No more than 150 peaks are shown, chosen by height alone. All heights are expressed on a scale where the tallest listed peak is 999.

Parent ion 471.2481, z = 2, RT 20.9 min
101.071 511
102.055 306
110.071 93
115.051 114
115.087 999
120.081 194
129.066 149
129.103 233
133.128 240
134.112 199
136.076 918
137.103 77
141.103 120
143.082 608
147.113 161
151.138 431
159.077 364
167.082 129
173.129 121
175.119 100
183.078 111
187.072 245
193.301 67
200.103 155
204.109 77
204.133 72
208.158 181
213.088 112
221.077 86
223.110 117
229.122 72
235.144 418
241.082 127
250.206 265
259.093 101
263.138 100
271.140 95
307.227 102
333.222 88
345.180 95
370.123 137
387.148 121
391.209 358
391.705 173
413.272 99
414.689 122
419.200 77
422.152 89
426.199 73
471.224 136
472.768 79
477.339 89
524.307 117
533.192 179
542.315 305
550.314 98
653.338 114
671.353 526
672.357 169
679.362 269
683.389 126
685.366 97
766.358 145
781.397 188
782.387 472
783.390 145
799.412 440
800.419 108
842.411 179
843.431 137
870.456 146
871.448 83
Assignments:
  151.138 y1+
  250.206 y2+
  413.272 y3+
  542.315 y4+
  671.353 y5+
  799.412 y6+
  870.456 y7+
  143.082 b2+
  271.140 b3+
  133.128 y1-H2O+
  134.112 y1-NH3+
  524.307 y4-H2O+
  653.338 y5-H2O+
  781.397 y6-H2O+
  782.387 y6-NH3+
  391.209 y6-H2O++
  391.705 y6-NH3++
  115.087 a2+
  200.103 int AQ
  235.144 int YV-CO
  241.082 int EE-H2O
  259.093 int EE
  263.138 int YV
  101.071 Imm-Q
  102.055 Imm-E
  136.076 Imm-Y
  672.357 y5+ isotope
  783.390 y6-NH3+ isotope
  800.419 y6+ isotope
Candidate: AAQEEYVK(+4)
Assignment confidence: confident, 99%
Alternatives: none
PTMs: a SILAC label on K8
Molecular formula: C41H60[2H]4N10O15
Calculated mass: 940.4804 Da
Precursor mass error: +1.4 ppm
Intensity explained: 62%
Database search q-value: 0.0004
From protein: Fructose-bisphosphate aldolase A (ALDOA, P04075)
Taxon: Homo sapiens
Stretches of unproven order: none

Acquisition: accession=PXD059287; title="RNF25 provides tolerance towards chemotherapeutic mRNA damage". The specimen is from Homo sapiens. The proteins underwent trypsin digestion. Instrument: Q Exactive Plus, HCD.